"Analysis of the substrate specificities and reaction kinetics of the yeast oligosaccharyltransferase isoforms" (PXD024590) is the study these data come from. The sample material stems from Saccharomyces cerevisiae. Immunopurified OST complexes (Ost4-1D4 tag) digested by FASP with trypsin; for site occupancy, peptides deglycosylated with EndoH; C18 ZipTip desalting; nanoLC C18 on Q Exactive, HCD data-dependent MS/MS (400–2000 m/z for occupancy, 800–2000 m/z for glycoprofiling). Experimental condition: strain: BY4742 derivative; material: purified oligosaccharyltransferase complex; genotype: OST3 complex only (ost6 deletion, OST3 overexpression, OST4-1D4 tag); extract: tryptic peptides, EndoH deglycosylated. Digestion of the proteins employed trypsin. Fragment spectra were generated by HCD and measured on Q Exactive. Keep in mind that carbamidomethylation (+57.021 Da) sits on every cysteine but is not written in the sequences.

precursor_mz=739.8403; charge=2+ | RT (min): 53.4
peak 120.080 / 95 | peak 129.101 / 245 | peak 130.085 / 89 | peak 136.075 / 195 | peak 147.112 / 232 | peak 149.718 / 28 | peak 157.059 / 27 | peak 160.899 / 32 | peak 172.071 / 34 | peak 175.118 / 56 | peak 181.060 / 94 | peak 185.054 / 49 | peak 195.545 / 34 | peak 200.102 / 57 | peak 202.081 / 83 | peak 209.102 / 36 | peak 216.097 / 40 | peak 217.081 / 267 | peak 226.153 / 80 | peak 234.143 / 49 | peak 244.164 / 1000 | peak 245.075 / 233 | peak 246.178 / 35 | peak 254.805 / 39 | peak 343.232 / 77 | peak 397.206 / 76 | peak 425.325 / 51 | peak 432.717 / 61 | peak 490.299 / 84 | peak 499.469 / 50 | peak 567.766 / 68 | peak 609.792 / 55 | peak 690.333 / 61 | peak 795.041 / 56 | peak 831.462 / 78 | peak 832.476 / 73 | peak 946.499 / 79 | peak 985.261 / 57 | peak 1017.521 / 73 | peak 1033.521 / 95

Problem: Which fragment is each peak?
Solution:
ion	m/z
y1 +K	147.112
y2 +P	244.164
y3 +V	343.232
y4 +F	490.299
y8	831.462
y9 +D	946.499
y10 +S	1033.521
b2 +DE	245.075
y1-H2O	129.101
y1-NH3	130.085
y2-H2O	226.153
a2	217.081
GN internal	172.071
SN internal	202.081
imm(F)	120.080

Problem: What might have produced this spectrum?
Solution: DESNSDGNGLFVPK
Match probability: 0.99